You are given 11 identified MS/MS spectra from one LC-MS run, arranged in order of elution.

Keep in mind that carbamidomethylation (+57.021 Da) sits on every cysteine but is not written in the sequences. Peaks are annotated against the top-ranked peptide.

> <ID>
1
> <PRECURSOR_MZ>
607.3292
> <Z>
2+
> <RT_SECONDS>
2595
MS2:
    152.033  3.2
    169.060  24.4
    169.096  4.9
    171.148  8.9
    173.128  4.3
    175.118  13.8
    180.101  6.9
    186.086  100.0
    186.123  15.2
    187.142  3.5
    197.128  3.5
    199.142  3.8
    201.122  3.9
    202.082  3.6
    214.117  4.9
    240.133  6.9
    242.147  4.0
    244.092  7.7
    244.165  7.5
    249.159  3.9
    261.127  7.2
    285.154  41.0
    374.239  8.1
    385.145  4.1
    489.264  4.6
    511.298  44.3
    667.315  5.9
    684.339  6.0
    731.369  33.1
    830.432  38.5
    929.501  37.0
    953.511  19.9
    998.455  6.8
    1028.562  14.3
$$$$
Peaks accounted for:
  374.239 y3 +NLK
  489.264 y4 +D
  731.369 y6 +NQ
  830.432 y7 +V
  929.501 y8 +V
  1028.562 y9 +V
  186.086 b2 +GQ
  285.154 b3 +V
  169.060 b2-NH3
  171.148 int(VV-CO)
  186.123 int(VN-CO)
  199.142 int(VV)
  214.117 int(VN)
  244.092 int(QD)
Call: GQVVVNQDNLK
Match confidence: 0.95
Competing matches: none

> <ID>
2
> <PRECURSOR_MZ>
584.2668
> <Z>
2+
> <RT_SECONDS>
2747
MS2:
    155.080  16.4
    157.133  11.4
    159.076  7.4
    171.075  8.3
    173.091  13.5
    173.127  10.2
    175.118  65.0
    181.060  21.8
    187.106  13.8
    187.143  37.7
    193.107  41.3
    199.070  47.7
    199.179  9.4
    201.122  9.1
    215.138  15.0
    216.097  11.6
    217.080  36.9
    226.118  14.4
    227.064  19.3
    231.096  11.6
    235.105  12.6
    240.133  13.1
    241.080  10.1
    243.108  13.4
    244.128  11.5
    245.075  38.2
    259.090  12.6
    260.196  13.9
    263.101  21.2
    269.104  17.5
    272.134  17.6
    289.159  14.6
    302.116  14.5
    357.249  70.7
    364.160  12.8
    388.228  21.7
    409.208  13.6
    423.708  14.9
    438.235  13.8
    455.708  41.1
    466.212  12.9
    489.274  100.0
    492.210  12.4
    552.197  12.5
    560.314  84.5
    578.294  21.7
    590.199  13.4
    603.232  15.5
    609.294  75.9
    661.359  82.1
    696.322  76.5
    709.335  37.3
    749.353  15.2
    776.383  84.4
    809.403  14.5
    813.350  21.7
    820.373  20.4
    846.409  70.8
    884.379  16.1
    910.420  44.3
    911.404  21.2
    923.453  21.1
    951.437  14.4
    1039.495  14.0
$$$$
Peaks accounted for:
  175.118 y1 +R
  289.159 y2 +N
  388.228 y3 +V
  489.274 y4 +T
  560.314 y5 +A
  661.359 y6 +T
  776.383 y7 +D
  923.453 y8 +F
  245.075 b2 +ED
  272.134 y2-NH3
  227.064 b2-H2O
  217.080 a2
Call: EDFDTATVNR
Match confidence: 0.99
Competing matches: none

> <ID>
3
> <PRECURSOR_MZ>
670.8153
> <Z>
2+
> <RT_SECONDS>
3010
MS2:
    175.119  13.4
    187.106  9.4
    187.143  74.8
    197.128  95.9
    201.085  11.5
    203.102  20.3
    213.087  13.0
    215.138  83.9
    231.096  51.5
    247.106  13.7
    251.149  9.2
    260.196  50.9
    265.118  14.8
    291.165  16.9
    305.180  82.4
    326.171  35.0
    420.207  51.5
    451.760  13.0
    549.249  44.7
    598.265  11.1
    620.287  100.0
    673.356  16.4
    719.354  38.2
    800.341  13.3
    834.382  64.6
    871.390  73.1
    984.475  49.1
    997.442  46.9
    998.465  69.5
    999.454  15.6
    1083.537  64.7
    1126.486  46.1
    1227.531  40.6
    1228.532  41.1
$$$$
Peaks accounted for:
  305.180 y3 +GTK
  420.207 y4 +D
  549.249 y5 +E
  620.287 y6 +A
  719.354 y7 +V
  834.382 y8 +D
  997.442 y9 +Y
  1126.486 y10 +E
  1227.531 y11 +T
  215.138 b2 +IT
  197.128 b2-H2O
  326.171 b3-H2O
  187.143 a2
  201.085 int(AE)
  203.102 int(TE-CO)
  213.087 int(TE-H2O)
  231.096 int(TE)
  1228.532 y11 iso1
Call: ITEYDVAEDGTK
Match confidence: 0.99
Competing matches: none

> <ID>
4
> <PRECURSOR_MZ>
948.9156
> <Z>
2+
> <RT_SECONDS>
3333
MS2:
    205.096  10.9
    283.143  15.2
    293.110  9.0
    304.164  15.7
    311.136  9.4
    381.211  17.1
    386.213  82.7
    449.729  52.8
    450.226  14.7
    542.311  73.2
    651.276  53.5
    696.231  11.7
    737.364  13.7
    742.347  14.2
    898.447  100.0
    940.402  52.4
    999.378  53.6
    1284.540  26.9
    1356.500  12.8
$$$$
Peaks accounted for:
  386.213 y4
  542.311 y5 +R
  898.447 y9
  449.729 y9²⁺
  651.276 y13²⁺
  205.096 b2 +FG
  304.164 b3 +V
  999.378 b9
  737.364 y7-NH3
  1284.540 y13-NH3
  940.402 precursor-NH3²⁺
  293.110 int(YE)
Call: FGVYEGCADGSPDRPGGR
Match confidence: 0.90
Competing matches: none

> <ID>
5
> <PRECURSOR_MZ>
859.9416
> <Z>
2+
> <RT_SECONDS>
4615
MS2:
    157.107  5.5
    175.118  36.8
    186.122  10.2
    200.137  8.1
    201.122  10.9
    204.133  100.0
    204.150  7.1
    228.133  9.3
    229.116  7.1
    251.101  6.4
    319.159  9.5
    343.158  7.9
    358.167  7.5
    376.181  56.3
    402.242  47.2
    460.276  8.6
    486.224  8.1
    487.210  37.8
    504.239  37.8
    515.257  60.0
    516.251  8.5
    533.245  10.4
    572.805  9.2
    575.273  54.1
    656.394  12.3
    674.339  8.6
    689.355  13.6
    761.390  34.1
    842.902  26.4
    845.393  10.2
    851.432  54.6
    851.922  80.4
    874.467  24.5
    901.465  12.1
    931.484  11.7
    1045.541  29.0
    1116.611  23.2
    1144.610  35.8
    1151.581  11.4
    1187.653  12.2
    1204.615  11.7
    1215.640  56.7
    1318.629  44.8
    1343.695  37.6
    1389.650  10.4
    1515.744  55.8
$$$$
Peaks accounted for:
  204.133 y2 +GK
  319.159 y3 +D
  376.181 y4 +G
  504.239 y5 +Q
  575.273 y6 +A
  674.339 y7 +V
  845.393 y9 +GN
  1204.615 y12 +FVL
  515.257 b5
  761.390 b7 +FV
  874.467 b8 +L
  931.484 b9 +G
  1045.541 b10 +N
  1144.610 b11 +V
  572.805 b11²⁺
  1215.640 b12 +A
  1343.695 b13 +Q
  1515.744 b15 +GD
  186.122 y2-H2O
  358.167 y4-H2O
  486.224 y5-H2O
  487.210 y5-NH3
  1389.650 y14-NH3
  1116.611 a11
  1187.653 a12
  851.432 precursor-NH3²⁺
Call: RVGSDFVLGNVAQGDGK
Match confidence: 0.99
Competing matches: none

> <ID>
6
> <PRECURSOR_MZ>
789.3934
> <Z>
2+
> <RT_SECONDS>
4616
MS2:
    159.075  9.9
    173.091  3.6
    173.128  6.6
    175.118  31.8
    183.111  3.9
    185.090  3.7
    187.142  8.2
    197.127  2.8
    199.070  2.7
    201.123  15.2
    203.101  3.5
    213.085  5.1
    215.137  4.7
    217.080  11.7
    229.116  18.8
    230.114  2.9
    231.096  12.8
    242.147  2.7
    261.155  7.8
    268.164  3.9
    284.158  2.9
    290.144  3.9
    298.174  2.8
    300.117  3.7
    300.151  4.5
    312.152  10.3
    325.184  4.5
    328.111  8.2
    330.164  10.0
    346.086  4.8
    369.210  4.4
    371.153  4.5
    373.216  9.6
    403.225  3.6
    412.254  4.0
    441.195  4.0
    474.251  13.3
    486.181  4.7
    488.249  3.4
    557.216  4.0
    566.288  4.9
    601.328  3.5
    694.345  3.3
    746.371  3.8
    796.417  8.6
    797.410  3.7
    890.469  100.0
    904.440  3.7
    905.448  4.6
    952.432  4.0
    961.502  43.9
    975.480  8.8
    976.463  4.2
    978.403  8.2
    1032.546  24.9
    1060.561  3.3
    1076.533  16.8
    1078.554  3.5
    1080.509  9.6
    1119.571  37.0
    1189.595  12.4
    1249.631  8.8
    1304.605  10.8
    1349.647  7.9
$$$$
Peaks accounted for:
  175.118 y1 +R
  290.144 y2 +D
  403.225 y3 +I
  566.288 y4 +Y
  694.345 y5 +Q
  890.469 y7 +PV
  961.502 y8 +A
  1032.546 y9 +A
  1119.571 y10 +S
  1349.647 y12 +TE
  229.116 b2 +ID
  330.164 b3 +T
  312.152 b3-H2O
  441.195 b4-H2O
  201.123 a2
  159.075 int(SA)
  197.127 int(PV)
  199.070 int(DT-H2O)
  203.101 int(TE-CO)
  213.085 int(TE-H2O)
  217.080 int(DT)
  230.114 int(SAA)
  231.096 int(TE)
  268.164 int(APV)
  325.184 int(PVQ)
  488.249 int(PVQY)
  601.328 int(PVQYI)
Call: IDTESAAPVQYIDR
Match confidence: 0.99
Competing matches: none

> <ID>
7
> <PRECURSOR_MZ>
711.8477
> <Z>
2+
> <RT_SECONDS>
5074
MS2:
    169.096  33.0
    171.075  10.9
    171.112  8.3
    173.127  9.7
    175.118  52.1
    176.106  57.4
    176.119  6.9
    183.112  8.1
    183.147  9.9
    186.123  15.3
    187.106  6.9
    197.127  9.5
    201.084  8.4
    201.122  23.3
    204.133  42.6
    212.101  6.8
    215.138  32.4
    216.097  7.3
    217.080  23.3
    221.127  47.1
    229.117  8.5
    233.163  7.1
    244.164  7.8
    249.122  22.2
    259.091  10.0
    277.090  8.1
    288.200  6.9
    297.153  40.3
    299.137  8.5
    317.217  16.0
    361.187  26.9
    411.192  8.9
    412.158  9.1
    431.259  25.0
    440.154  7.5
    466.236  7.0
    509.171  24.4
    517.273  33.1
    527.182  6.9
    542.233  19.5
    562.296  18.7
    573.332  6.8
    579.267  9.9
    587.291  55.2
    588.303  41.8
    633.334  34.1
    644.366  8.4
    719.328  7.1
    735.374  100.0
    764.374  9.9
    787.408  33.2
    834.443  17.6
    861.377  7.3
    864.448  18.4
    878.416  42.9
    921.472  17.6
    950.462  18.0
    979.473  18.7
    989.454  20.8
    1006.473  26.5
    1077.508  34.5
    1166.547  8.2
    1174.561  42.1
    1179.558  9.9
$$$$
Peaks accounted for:
  204.133 y2 +GK
  317.217 y3 +L
  431.259 y4 +N
  562.296 y5 +M
  633.334 y6 +A
  764.374 y7 +M
  878.416 y8 +N
  1006.473 y9 +Q
  1077.508 y10 +A
  1174.561 y11 +P
  249.122 b2 +FT
  186.123 y2-H2O
  187.106 y2-NH3
  989.454 y9-NH3
  579.267 y11-NH3²⁺
  221.127 a2
  297.153 int(PAQ)
  411.192 int(PAQN)
  542.233 int(PAQNM)
Call: FTPAQNMAMNLGK
Match confidence: 0.99
Competing matches: none

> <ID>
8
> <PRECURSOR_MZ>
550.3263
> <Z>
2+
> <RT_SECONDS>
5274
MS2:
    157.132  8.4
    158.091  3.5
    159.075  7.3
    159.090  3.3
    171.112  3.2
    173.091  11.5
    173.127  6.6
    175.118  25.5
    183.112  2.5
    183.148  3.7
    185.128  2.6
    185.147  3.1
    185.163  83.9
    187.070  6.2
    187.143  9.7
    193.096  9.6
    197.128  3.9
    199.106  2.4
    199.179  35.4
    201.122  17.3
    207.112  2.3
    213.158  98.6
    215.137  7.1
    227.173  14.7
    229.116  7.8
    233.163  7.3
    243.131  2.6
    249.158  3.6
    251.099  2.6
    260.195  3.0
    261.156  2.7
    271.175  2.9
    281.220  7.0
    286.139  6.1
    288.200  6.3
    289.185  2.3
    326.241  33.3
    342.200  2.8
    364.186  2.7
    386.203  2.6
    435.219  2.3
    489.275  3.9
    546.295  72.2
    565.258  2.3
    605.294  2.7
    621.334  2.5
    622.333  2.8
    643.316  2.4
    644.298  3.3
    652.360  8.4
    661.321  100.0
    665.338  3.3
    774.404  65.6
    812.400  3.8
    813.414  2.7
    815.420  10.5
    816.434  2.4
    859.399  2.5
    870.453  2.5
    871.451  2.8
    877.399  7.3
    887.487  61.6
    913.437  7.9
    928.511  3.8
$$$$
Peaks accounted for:
  175.118 y1 +R
  288.200 y2 +L
  489.275 y5 +GGS
  546.295 y6 +G
  661.321 y7 +D
  774.404 y8 +I
  887.487 y9 +L
  213.158 b2 +VL
  326.241 b3 +L
  158.091 y1-NH3
  271.175 y2-NH3
  643.316 y7-H2O
  644.298 y7-NH3
  870.453 y9-NH3
  185.163 a2
  173.127 int(SL-CO)
  183.112 int(SL-H2O)
  199.179 int(LL-CO)
  201.122 int(SL)
  227.173 int(LL)
  229.116 int(ID)
  286.139 int(IDG)
  342.200 int(LID)
Call: VLLIDGGGSLR
Match confidence: 0.98
Competing matches: none

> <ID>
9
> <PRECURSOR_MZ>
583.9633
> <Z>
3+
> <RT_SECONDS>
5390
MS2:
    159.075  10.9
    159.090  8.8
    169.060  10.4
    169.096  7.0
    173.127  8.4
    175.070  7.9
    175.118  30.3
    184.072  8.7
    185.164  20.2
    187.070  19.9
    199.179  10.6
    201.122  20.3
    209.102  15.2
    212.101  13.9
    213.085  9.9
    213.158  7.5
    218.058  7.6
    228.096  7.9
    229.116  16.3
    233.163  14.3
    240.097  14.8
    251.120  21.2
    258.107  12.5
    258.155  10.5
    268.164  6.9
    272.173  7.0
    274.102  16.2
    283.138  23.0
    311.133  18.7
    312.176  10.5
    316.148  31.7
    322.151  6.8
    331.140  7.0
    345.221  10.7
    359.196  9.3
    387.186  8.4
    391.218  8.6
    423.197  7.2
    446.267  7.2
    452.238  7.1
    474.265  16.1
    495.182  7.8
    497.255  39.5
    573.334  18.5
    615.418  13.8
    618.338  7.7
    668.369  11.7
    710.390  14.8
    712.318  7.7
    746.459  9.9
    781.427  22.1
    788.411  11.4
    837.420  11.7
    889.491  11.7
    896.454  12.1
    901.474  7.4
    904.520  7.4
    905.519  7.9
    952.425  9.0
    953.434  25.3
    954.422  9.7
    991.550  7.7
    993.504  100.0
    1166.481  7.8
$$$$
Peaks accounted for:
  175.118 y1 +R
  345.221 y3 +GL
  474.265 y4 +E
  573.334 y5 +V
  710.390 y6 +H
  781.427 y7 +A
  391.218 y7²⁺
  896.454 y8 +D
  993.504 y9 +P
  497.255 y9²⁺
  187.070 b2 +EG
  258.107 b3 +A
  169.060 b2-H2O
  240.097 b3-H2O
  311.133 b4-H2O
  159.075 a2
  274.102 int(ASD)
  316.148 int(SDL)
  387.186 int(ASDL)
  423.197 int(DAHV)
Call: EGAASDLIPDAHVEGLR
Match confidence: 0.99
Competing matches: none

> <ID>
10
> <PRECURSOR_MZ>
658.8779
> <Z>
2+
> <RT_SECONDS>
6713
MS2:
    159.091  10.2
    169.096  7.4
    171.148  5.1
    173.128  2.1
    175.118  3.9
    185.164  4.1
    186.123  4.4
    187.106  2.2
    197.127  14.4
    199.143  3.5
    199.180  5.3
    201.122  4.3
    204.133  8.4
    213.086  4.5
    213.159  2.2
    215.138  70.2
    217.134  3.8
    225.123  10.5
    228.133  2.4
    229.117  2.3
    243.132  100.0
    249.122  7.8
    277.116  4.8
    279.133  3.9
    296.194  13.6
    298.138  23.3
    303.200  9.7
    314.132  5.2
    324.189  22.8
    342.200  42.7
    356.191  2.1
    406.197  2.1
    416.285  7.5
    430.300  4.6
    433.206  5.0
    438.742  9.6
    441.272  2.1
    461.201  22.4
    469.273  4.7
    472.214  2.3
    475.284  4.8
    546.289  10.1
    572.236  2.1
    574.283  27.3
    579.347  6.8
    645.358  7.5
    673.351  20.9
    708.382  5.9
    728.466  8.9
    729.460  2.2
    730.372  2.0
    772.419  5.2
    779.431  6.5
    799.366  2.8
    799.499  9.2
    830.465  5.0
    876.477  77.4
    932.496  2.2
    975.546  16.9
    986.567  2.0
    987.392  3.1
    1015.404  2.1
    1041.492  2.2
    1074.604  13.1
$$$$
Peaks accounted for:
  204.133 y2 +GK
  303.200 y3 +V
  416.285 y4 +L
  579.347 y5 +Y
  708.382 y6 +E
  779.431 y7 +A
  876.477 y8 +P
  438.742 y8²⁺
  975.546 y9 +V
  1074.604 y10 +V
  243.132 b2 +EL
  342.200 b3 +V
  441.272 b4 +V
  186.123 y2-H2O
  187.106 y2-NH3
  225.123 b2-H2O
  324.189 b3-H2O
  215.138 a2
  169.096 int(PA)
  171.148 int(VV-CO)
  185.164 int(LV-CO)
  197.127 int(VP)
  199.143 int(VV)
  213.159 int(LV)
  296.194 int(VVP)
  298.138 int(PAE)
  406.197 int(EYL)
  461.201 int(PAEY)
  574.283 int(PAEYL)
  673.351 int(PAEYLV)
Call: ELVVPAEYLVGK
Match confidence: 0.99
Competing matches: none

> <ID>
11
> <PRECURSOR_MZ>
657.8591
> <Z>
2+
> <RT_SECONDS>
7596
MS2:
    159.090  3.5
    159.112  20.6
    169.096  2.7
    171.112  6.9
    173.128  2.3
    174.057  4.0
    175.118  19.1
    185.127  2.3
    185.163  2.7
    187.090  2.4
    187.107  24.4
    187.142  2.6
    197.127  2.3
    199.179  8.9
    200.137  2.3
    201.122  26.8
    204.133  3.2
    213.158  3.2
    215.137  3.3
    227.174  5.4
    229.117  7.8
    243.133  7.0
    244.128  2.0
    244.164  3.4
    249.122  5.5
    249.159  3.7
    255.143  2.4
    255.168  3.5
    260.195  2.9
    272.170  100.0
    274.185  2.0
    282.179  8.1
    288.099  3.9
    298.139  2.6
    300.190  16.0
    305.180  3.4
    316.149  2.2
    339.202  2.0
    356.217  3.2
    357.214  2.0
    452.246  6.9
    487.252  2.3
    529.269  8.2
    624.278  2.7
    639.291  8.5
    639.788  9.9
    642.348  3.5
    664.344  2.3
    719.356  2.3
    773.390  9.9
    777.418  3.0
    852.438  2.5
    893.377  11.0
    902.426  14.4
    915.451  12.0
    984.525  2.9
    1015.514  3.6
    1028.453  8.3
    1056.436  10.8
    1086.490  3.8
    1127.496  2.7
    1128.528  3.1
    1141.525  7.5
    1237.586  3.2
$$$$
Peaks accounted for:
  175.118 y1 +R
  272.170 y2 +P
  529.269 y5 +AAD
  642.348 y6 +L
  773.390 y7 +M
  902.426 y8 +E
  1015.514 y9 +L
  187.107 b2 +SV
  300.190 b3 +L
  255.143 y2-NH3
  169.096 b2-H2O
  282.179 b3-H2O
  159.112 a2
  185.127 int(LA)
  185.163 int(VL-CO)
  199.179 int(LL-CO)
  213.158 int(VL)
  215.137 int(LE-CO)
  227.174 int(LL)
  243.133 int(LE)
  356.217 int(LLE)
  487.252 int(LLEM)
Call: SVLLEMLAADPR
Match confidence: 0.98
Competing matches: none

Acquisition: Peptides were produced with trypsin as the protease. Tandem mass spectra were obtained on Q Exactive.